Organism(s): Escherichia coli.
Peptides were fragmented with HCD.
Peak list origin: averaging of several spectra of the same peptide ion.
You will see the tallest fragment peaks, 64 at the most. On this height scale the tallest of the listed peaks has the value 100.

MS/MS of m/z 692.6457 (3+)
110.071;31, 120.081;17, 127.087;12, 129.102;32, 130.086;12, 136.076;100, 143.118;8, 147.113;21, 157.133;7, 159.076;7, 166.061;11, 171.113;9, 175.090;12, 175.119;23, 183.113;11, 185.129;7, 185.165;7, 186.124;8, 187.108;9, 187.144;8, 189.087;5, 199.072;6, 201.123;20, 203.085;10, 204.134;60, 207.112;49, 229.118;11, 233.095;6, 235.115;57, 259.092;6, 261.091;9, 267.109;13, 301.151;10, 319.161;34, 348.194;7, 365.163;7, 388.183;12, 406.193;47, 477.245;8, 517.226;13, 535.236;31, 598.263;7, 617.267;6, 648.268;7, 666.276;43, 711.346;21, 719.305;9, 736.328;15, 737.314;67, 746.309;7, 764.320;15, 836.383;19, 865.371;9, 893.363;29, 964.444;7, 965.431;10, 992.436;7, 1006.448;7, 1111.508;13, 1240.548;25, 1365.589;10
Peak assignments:
m/z 136.08: Imm-Y
m/z 737.31: y7
m/z 204.13: y2
m/z 235.12: internal PH
m/z 207.11: a2
m/z 406.19: y4
m/z 666.28: y6
m/z 319.16: y3
m/z 129.10: y1-H2O
m/z 110.07: Imm-H
m/z 535.24: y5
m/z 1240.55: b11
m/z 711.35: b6
m/z 147.11: y1
m/z 201.12: internal EV-CO
m/z 836.38: y8
m/z 517.23: y5-H2O
m/z 267.11: internal HE
m/z 1111.51: b10
m/z 130.09: y1-NH3
m/z 388.18: y4-H2O
m/z 175.09: internal AM-CO
m/z 229.12: internal EV
m/z 301.15: y3-H2O
m/z 1365.59: y13
m/z 203.09: internal AM
m/z 965.43: y9
m/z 261.09: internal ME
m/z 171.11: internal VA
m/z 719.31: y7-H2O
m/z 187.11: y2-NH3
m/z 143.12: internal VA-CO
m/z 186.12: y2-H2O
m/z 477.25: internal IPHE
m/z 157.13: internal AI-CO
m/z 348.19: b3
m/z 964.44: b9-H2O
m/z 185.13: internal AI
m/z 648.27: y6-H2O
m/z 233.10: internal ME-CO
m/z 259.09: internal EE
Rank 1: YAIPHEPSSEEVAMESN[+0.9840]GK (high)
PTMs: deamidation on N17 | Theoretical neutral mass: 2074.9154 Da | Backbone bonds with an ion: 11 of 18 | Protein match: Formate dehydrogenase-O major subunit (fdoG, P32176) | Residues: 682-700 | Taxon: Escherichia coli | Residues whose order the peaks leave open: Y1-I3, P4-E6, P7-E10